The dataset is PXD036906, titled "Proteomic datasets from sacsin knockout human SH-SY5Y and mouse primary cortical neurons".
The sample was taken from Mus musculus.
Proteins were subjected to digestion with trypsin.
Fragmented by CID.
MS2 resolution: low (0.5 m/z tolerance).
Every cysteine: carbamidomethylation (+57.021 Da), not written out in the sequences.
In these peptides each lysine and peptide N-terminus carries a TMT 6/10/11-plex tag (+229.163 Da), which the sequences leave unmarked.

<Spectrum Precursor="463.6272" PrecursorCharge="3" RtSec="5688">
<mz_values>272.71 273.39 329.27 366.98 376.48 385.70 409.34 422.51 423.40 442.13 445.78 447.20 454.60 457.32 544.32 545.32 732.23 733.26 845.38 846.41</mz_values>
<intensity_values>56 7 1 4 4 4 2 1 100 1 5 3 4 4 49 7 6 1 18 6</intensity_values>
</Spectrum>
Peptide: QFNLIPAK (0.99)
Mods: only the fixed ones | Chemical formula: C60[13C]8H111N13[15N]2O15 | Calculated monoisotopic mass: 1387.8593 Da | Error: +0.3 ppm | Explained intensity: 89% | Organism: Mus musculus | Measured neutral mass: 1387.860 Da
Peak identities: 447.20 [y2], 544.32 [y3], 272.71 [y3^2], 385.70 [y5^2], 732.23 [b4], 845.38 [b5], 423.40 [b5^2], 545.32 [y3 isotope], 733.26 [b4 isotope], 846.41 [b5 isotope]